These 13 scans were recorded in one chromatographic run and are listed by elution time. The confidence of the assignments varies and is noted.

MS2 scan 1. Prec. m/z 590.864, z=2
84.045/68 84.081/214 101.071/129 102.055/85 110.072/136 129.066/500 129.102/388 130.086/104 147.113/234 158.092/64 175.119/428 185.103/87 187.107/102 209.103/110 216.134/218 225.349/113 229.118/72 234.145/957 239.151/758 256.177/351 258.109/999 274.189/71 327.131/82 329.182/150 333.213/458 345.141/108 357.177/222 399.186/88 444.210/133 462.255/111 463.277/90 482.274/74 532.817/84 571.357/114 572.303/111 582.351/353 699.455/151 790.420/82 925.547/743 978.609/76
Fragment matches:
175.119 → y1
274.189 → y2
571.357 → y5
699.455 → y6
925.547 → y8
463.277 → y8++
256.177 → b2
482.274 → b4
158.092 → y1-NH3
532.817 → y9-NH3++
239.151 → b2-NH3
582.351 → precursor-NH3++
84.045 → Imm-E-H2O
84.081 → Imm-K-NH3
102.055 → Imm-E
Proposed peptide: VRPEKPLSVR
Confidence in the match: 0.99

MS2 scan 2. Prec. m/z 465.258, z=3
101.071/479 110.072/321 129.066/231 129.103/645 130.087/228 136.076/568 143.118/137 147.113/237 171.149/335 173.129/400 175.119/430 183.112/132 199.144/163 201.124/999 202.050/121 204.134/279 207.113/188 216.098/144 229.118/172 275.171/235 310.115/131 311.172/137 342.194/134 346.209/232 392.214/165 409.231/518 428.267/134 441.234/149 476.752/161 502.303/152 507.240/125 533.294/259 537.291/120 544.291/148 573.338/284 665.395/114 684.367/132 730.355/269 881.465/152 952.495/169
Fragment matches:
175.119 → y1
409.231 → y3
537.291 → y4
881.465 → y7
441.234 → y7++
952.495 → y8
476.752 → y8++
533.294 → y9++
129.066 → b2
216.098 → b3
311.172 → b4-H2O
101.071 → a2
110.072 → Imm-H
Proposed peptide: GASLLASEKQPHR
Confidence in the match: 0.99

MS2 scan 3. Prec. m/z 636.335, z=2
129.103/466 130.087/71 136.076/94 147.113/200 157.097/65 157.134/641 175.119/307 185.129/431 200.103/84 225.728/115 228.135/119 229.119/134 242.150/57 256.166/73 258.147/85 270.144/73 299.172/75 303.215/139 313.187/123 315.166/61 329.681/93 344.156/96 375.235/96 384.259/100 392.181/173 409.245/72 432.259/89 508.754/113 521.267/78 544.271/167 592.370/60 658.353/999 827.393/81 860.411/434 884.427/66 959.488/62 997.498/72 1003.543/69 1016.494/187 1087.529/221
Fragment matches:
175.119 → y1
303.215 → y2
432.259 → y3
658.353 → y5
860.411 → y7
959.488 → y8
1016.494 → y9
508.754 → y9++
544.271 → y10++
185.129 → b2
256.166 → b3
313.187 → b4
157.134 → a2
129.103 → int GV-CO
157.097 → int GV
228.135 → int AGV
242.150 → int LAG
258.147 → int EK
315.166 → int AGVS
Proposed peptide: ALAGVSDPEEKR
Confidence in the match: 0.99

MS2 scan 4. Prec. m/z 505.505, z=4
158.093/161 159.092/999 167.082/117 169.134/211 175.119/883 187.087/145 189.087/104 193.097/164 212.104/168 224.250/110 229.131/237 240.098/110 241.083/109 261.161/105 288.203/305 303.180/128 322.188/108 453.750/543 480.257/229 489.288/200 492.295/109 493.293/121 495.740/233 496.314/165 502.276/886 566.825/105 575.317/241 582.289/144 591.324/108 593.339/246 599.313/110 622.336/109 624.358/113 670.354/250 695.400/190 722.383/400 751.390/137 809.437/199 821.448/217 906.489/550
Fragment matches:
175.119 → y1
288.203 → y2
624.358 → y5
695.400 → y6
809.437 → y7
906.489 → y8
453.750 → y8++
502.276 → y9++
582.289 → y10++
599.313 → b6
670.354 → b7
158.093 → y1-NH3
212.104 → int PN
322.188 → int HAL
159.092 → Imm-W
Proposed peptide: KAGVENAWC[Carbamidomethyl]PPNAQHALR
Confidence in the match: 0.99

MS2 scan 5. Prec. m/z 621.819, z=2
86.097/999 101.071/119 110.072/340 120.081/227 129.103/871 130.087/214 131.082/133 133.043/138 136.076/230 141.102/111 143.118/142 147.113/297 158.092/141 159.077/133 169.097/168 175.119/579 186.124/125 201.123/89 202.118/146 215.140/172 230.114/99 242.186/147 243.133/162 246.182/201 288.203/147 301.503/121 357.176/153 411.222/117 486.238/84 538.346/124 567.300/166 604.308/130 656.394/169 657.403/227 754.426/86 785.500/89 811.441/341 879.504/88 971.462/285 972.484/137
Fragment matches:
175.119 → y1
288.203 → y2
538.346 → y4
754.426 → y6
811.441 → y7
971.462 → y8
486.238 → y8++
159.077 → b2
158.092 → y1-NH3
131.082 → a2
86.097 → Imm-L/I
110.072 → Imm-H
133.043 → Imm-C(cam)
Proposed peptide: TGIC[Carbamidomethyl]GTDLHIR
Confidence in the match: 0.99

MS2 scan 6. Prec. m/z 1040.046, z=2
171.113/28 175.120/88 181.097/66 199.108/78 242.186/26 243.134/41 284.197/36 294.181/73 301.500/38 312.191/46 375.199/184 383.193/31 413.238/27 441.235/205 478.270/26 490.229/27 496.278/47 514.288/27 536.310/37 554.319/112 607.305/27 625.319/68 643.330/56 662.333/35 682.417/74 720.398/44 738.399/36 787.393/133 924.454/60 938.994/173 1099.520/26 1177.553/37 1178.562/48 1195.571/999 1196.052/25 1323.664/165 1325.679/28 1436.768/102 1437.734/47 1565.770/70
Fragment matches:
175.120 → y1
375.199 → y3
490.229 → y4
787.393 → y7
924.454 → y8
1195.571 → y11
1323.664 → y12
662.333 → y12++
1436.768 → y13
938.994 → y17++
514.288 → b5
643.330 → b6
1177.553 → y11-H2O
383.193 → b4-H2O
496.278 → b5-H2O
625.319 → b6-H2O
738.399 → b7-H2O
171.113 → int TP-CO
181.097 → int TP-H2O
199.108 → int TP
242.186 → int LK
243.134 → int IE
294.181 → int PTI-H2O
312.191 → int PTI
413.238 → int TPTI
441.235 → int PTIE
554.319 → int PTIEL
682.417 → int PTIELK
1178.562 → y11-H2O 13C
Proposed peptide: TTPTIELKPSSHPLSDAER
Confidence in the match: 0.99

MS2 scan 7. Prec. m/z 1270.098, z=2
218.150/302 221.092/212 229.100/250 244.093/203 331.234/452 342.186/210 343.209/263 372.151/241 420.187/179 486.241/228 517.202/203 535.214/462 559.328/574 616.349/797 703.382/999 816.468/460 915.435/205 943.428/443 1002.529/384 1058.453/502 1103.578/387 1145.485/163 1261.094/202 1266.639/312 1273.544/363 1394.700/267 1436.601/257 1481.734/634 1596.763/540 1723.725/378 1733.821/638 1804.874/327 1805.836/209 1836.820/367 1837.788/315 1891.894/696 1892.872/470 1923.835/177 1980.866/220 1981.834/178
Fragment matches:
218.150 → y2
331.234 → y3
559.328 → y5
616.349 → y6
703.382 → y7
816.468 → y8
1002.529 → y10
1103.578 → y11
1266.639 → y12
1394.700 → y14
1481.734 → y15
1596.763 → y16
1733.821 → y17
1804.874 → y18
1891.894 → y19
221.092 → b2
420.187 → b4
535.214 → b5
943.428 → b9
1058.453 → b10
1145.485 → b11
1273.544 → b13
1436.601 → b14
1723.725 → b17
1836.820 → b18
1923.835 → b19
1980.866 → b20
517.202 → b5-H2O
915.435 → a9
1261.094 → precursor-H2O++
229.100 → int PM
244.093 → int QD
342.186 → int PML
372.151 → int GAQD
Proposed peptide: YGAQDISAHDSGAYTGEISGPMLAK
Confidence in the match: 0.99

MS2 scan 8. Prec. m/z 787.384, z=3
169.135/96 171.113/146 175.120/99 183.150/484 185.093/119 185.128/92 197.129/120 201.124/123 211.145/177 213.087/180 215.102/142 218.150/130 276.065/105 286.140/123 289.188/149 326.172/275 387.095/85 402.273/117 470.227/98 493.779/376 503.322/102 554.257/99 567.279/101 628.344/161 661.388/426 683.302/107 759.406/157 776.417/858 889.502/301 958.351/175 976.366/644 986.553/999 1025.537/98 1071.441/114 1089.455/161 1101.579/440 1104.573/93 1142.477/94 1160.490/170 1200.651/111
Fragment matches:
218.150 → y2
289.188 → y3
402.273 → y4
503.322 → y5
661.388 → y7
776.417 → y8
889.502 → y9
986.553 → y10
493.779 → y10++
1101.579 → y11
1200.651 → y12
171.113 → b2
286.140 → b3
976.366 → b10
1089.455 → b11
1160.490 → b12
201.124 → y2-NH3
554.257 → b7-H2O
683.302 → b8-H2O
958.351 → b10-H2O
1071.441 → b11-H2O
1142.477 → b12-H2O
183.150 → int PI-CO
185.093 → int DP-CO
185.128 → int IA
211.145 → int PI
213.087 → int DP
215.102 → int VD
276.065 → int C[Carbamidomethyl]D
326.172 → int DPI
Proposed peptide: IGDGTGAEC[Carbamidomethyl]DIAVDPIDGTTLAAK
Confidence in the match: 0.99

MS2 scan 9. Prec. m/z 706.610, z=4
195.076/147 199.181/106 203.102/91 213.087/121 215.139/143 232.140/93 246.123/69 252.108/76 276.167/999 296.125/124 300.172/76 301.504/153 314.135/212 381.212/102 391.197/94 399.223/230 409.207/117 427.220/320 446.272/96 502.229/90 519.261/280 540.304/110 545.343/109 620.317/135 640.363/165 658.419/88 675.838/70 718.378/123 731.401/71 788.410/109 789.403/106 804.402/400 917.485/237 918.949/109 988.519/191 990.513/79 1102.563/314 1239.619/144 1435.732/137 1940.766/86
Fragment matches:
276.167 → y2
391.197 → y3
519.261 → y4
804.402 → y6
917.485 → y7
988.519 → y8
1102.563 → y9
1239.619 → y10
620.317 → y10++
1435.732 → y12
718.378 → y12++
918.949 → y16++
502.229 → y4-NH3
213.087 → b2-H2O
314.135 → b3-H2O
427.220 → b4-H2O
540.304 → b5-H2O
203.102 → a2
215.139 → int TL
252.108 → int HN
300.172 → int LW
Proposed peptide: ETTLLWDKNTGEPVHNAIVWQDTR
Confidence in the match: 0.65
Could also be: ETTLLWDKNTGEPVHNALVWQDTR (confidence 0.25)

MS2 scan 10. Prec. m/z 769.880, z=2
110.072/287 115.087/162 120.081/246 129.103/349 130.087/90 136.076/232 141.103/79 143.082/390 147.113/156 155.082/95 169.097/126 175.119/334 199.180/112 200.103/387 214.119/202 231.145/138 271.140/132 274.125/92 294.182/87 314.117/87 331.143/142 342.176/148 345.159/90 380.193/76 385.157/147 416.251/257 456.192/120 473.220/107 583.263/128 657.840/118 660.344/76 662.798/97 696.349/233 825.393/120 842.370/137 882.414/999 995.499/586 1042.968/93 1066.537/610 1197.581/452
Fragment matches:
175.119 → y1
583.263 → y4
696.349 → y5
825.393 → y6
882.414 → y7
995.499 → y8
1066.537 → y9
1197.581 → y10
143.082 → b2
214.119 → b3
342.176 → b4
473.220 → b5
456.192 → b5-NH3
115.087 → a2
200.103 → int AQ
271.140 → int AAQ
331.143 → int AQM
136.076 → Imm-Y
Proposed peptide: AAAQMAIGEIYNMR
Confidence in the match: 0.99

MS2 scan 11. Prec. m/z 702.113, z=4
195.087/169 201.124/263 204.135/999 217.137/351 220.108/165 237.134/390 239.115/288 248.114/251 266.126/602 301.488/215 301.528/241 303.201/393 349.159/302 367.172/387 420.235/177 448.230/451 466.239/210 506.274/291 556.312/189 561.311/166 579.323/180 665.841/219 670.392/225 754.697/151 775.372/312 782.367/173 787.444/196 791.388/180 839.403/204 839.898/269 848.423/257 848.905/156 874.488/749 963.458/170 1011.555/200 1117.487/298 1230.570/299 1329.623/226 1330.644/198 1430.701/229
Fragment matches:
204.135 → y2
303.201 → y3
787.444 → y7
874.488 → y8
1011.555 → y9
506.274 → y9++
266.126 → b3
367.172 → b4
466.239 → b5
579.323 → b6
1330.644 → y24-NH3++
248.114 → b3-H2O
349.159 → b4-H2O
448.230 → b5-H2O
561.311 → b6-H2O
782.367 → b15-NH3++
839.403 → b16-H2O++
839.898 → b16-NH3++
195.087 → int GH
201.124 → int TV
237.134 → int VH
239.115 → int HT
Proposed peptide: AGHTVIGYDRNPDLADVHSLEELVGK
Confidence in the match: 0.90

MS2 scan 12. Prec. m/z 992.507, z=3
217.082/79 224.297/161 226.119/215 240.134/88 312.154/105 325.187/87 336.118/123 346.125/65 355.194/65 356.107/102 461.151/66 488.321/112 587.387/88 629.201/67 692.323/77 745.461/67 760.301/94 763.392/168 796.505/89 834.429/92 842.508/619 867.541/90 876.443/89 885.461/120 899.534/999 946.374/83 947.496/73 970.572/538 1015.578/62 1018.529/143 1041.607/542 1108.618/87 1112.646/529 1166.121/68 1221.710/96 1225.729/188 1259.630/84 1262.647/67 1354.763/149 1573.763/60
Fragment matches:
488.321 → y4
587.387 → y5
745.461 → y7
842.508 → y8
899.534 → y9
970.572 → y10
1041.607 → y11
1112.646 → y12
1225.729 → y13
1354.763 → y14
1015.578 → y20++
1108.618 → y21++
1166.121 → y22++
760.301 → b7
946.374 → b8
312.154 → b3-H2O
217.082 → int SE
226.119 → int AGP
336.118 → int GYD
346.125 → int SEE
461.151 → int SEED
Proposed peptide: LSEEDADWLGYDVKELAAAGPSAVVITR
Confidence in the match: 0.90

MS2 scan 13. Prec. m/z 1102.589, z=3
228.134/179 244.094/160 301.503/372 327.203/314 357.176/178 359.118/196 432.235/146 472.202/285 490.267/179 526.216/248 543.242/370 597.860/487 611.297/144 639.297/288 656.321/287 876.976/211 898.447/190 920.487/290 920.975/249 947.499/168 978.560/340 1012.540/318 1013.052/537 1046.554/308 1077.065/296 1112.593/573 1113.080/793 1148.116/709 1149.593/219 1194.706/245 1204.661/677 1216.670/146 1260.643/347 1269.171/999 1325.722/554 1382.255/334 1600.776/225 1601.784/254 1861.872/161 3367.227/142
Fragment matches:
1194.706 → y11
597.860 → y11++
876.976 → y17++
920.487 → y18++
1012.540 → y20++
1077.065 → y21++
1112.593 → y22++
1148.116 → y23++
1204.661 → y24++
1269.171 → y25++
1325.722 → y26++
1382.255 → y27++
543.242 → b5
656.321 → b6
898.447 → b8
1260.643 → y25-NH3++
526.216 → b5-NH3
639.297 → b6-NH3
228.134 → int QV
244.094 → int NE
357.176 → int NEL
359.118 → int DNE
472.202 → int LDNE
Proposed peptide: ALDNELIELAAEALSAATAEDAQPVRGQVAIR
Confidence in the match: 0.90

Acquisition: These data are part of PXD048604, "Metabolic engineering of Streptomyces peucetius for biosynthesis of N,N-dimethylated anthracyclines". Sample source (organism): Streptomyces peucetius subsp. caesius. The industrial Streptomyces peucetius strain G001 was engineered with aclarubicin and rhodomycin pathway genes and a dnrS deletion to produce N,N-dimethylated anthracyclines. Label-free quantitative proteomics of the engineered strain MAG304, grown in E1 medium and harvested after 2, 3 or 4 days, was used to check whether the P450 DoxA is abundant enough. The protease here was trypsin. The instrument in this experiment was Q Exactive HF; ions were fragmented by HCD.